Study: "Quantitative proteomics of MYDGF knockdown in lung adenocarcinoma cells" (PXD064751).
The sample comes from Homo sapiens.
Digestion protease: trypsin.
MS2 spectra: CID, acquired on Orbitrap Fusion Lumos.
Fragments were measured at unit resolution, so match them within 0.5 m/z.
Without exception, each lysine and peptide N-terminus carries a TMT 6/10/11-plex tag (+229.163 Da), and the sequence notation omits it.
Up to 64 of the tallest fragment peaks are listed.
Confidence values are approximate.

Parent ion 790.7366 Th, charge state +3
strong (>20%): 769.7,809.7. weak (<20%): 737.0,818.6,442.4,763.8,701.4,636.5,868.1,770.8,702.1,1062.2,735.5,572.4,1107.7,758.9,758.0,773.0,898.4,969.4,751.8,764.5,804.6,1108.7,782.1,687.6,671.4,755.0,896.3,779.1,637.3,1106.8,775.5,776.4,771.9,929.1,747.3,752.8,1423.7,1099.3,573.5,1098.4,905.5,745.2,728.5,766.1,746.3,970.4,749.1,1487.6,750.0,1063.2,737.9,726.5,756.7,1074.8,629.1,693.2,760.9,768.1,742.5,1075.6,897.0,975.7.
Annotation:
| m/z | ion |
|---|---|
| 636.5 | y6 |
| 735.5 | y7 |
| 898.4 | y8 |
| 969.4 | y9 |
| 671.4 | b3 |
| 442.4 | b5++ |
| 701.4 | b9++ |
| 737.0 | b10++ |
| 818.6 | b11++ |
| 868.1 | b12++ |
| 809.7 | b11-H2O++ |
| 637.3 | y6 isotope |
| 970.4 | y9 isotope |
Sequence: VRWPDFNQEAYVGGTM[Oxidation]VR
Chance of being right: 99%
PTMs: oxidation on M16
Formula: C103[13C]4H161N28[15N]O30S
Calculated monoisotopic mass: 2369.1789 Da
Matched intensity: 38%
Organism: Homo sapiens
Precursor neutral mass: 2369.188 Da
Order not shown by the fragments: V1-W3, P4-D5, F6-E9, G13-R18